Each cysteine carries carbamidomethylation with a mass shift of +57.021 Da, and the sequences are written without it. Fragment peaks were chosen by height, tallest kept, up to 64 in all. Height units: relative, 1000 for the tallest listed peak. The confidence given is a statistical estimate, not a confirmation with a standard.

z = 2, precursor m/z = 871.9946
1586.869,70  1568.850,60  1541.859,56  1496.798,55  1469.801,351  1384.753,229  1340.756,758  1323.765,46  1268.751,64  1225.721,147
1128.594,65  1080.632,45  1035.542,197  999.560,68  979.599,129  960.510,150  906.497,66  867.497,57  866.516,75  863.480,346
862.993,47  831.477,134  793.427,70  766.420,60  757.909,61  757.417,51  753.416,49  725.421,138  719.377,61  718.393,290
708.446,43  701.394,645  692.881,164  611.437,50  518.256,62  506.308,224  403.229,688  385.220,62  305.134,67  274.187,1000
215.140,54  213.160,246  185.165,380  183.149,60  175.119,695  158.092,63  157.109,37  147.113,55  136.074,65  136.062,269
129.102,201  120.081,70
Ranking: {"LVEPLRELFKDEVR": "99%"}
Modified residues: none | Formula: C79H131N21O23 | Calculated monoisotopic mass: 1741.9727 Da | Precursor mass error: +1.1 ppm
Ions assigned:
ion	m/z
Imm-F	120.081
y1-H2O	157.109
y1-NH3	158.092
y1	175.119
a2	185.165
b2	213.160
y2	274.187
y3-H2O	385.220
y3	403.229
y4	518.256
y11-NH3++	692.881
y11++	701.394
b6	708.446
y6	793.427
prec-H2O++	862.993
prec-NH3++	863.480
y7	906.497
y8	1035.542
b10	1225.721
b11	1340.756
y11-NH3	1384.753
b12	1469.801
b13	1568.850

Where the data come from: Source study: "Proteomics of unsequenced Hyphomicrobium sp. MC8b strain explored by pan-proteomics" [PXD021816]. The sample under study is from Hyphomicrobium sp. MC8b. Experimental condition: strain: MC8b; material: cells; medium: mineral minimal medium; time: exponential phase; genome: PRJEB40967. The proteins were cleaved with trypsin. Acquisition instrument: Q Exactive HF.